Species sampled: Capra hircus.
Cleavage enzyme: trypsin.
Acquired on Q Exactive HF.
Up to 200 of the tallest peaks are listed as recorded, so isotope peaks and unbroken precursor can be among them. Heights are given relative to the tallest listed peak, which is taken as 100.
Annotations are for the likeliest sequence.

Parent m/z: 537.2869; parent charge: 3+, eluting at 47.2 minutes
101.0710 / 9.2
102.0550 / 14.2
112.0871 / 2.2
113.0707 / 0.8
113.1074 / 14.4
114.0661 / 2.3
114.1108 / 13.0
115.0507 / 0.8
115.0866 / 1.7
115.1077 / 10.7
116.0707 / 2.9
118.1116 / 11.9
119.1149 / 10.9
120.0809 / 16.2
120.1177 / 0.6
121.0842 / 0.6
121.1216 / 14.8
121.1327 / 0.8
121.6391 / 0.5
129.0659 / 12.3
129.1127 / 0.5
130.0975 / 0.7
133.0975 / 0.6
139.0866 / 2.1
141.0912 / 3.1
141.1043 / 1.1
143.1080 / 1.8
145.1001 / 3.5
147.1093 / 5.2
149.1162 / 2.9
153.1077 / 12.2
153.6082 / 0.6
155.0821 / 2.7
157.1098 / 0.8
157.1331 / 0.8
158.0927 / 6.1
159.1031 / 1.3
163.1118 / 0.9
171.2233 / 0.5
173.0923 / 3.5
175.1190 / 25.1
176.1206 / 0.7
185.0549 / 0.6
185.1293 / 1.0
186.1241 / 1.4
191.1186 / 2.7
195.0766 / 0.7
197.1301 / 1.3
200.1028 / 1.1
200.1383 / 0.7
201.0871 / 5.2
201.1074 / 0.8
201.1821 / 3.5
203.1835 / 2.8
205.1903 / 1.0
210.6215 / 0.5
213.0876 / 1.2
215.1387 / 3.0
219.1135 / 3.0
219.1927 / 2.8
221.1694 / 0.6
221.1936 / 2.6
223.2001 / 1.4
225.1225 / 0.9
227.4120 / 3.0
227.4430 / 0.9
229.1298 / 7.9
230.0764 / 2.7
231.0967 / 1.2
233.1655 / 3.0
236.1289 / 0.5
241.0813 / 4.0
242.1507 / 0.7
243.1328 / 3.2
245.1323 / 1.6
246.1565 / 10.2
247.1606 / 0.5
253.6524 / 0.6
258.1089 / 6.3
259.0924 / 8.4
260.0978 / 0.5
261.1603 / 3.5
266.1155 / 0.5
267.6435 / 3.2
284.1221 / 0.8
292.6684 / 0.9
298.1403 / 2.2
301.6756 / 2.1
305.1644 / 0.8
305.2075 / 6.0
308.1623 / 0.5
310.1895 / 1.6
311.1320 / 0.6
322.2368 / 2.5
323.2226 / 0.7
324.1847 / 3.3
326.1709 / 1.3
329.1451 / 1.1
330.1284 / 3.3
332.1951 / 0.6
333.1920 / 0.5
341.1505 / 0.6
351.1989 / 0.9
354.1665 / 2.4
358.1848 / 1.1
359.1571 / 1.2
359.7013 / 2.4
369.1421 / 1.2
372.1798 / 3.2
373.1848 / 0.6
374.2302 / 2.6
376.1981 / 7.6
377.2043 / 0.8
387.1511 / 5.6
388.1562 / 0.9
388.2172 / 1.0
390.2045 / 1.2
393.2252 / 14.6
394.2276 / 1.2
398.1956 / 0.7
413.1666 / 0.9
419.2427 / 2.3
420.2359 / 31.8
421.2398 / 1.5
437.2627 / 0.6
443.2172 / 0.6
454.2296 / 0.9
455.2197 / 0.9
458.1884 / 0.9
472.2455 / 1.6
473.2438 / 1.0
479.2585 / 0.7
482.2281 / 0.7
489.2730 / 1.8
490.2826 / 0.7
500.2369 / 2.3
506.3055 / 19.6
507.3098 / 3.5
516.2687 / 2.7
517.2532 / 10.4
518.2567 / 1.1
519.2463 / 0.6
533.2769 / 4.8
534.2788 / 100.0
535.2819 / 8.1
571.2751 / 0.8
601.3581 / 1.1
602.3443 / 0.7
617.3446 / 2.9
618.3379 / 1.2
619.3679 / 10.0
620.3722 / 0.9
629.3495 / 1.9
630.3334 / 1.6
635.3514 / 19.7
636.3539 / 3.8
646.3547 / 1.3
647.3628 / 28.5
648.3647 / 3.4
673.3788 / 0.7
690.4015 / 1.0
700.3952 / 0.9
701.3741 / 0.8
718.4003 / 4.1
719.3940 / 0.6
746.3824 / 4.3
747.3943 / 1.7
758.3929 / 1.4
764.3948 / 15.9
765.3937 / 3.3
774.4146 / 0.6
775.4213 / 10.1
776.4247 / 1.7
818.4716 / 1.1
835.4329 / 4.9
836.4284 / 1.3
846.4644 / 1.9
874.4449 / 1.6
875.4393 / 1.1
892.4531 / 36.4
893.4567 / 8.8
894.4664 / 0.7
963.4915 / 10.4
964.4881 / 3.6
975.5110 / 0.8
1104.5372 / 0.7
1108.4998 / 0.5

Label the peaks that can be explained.
mz,ion
175.1190,y1
246.1565,y2
393.2252,y3
506.3055,y4
635.3514,y5
764.3948,y6
835.4329,y7
892.4531,y8
963.4915,y9
420.2359,b1
534.2788,b2
647.3628,b3
718.4003,b4
775.4213,b5
846.4644,b6
975.5110,b7
1104.5372,b8
157.1098,y1-H2O
158.0927,y1-NH3
229.1298,y2-NH3
376.1981,y3-NH3
617.3446,y5-H2O
746.3824,y6-H2O
874.4449,y8-H2O
516.2687,b2-H2O
517.2532,b2-NH3
629.3495,b3-H2O
630.3334,b3-NH3
700.3952,b4-H2O
701.3741,b4-NH3
758.3929,b5-NH3
619.3679,a3
818.4716,a6
101.0710,internal AG-CO
129.0659,internal AG
157.1331,internal LA-CO
173.0923,internal AE-CO
185.1293,internal LA
191.1186,internal FA-CO
200.1028,internal AGA
201.0871,internal AE
215.1387,internal EL-CO
219.1135,internal FA
225.1225,internal EL-H2O
231.0967,internal EE-CO
233.1655,internal LF-CO
241.0813,internal EE-H2O
242.1507,internal LAG
243.1328,internal EL
258.1089,internal GAE
259.0924,internal EE
261.1603,internal LF
329.1451,internal AGAE
330.1284,internal AEE
332.1951,internal LFA
354.1665,internal EEL-H2O
372.1798,internal EEL
387.1511,internal GAEE
390.2045,internal ELF
443.2172,internal AEEL
519.2463,internal EELF
102.0550,imm(E)
112.0871,imm(R-NH3)
129.1127,imm(R)
113.1074,tag reporter
114.1108,tag reporter
115.1077,tag reporter
118.1116,tag reporter
119.1149,tag reporter
120.1177,tag reporter
121.1216,tag reporter
176.1206,y1 M+1
247.1606,y2 M+1
260.0978,internal EE M+1
373.1848,internal EEL M+1
377.2043,y3-NH3 M+1
388.1562,internal GAEE M+1
394.2276,y3 M+1
421.2398,b1 M+1
507.3098,y4 M+1
518.2567,b2-NH3 M+1
535.2819,b2 M+1
620.3722,a3 M+1
636.3539,y5 M+1
648.3647,b3 M+1
765.3937,y6 M+1
776.4247,b5 M+1
893.4567,y8 M+1
894.4664,y8 M+2
964.4881,y9 M+1

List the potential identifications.
[iTRAQ8plex]-N[Deamidated]NLAGAEELFAR
Assignment confidence: very likely
Other possibilities: [iTRAQ8plex]-NN[Deamidated]LAGAEELFAR [long shot]

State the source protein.
Clathrin heavy chain (CLTC, A0A452G538), residues 355 to 366; the same sequence is also encoded elsewhere (other genes: 4).

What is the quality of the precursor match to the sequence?
Since the calculated m/z is 537.2878, the error works out to -1.6 ppm.

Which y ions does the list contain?
y1, y2, y3, y4, y5, y6, y7, y8 and y9.

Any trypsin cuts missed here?
None.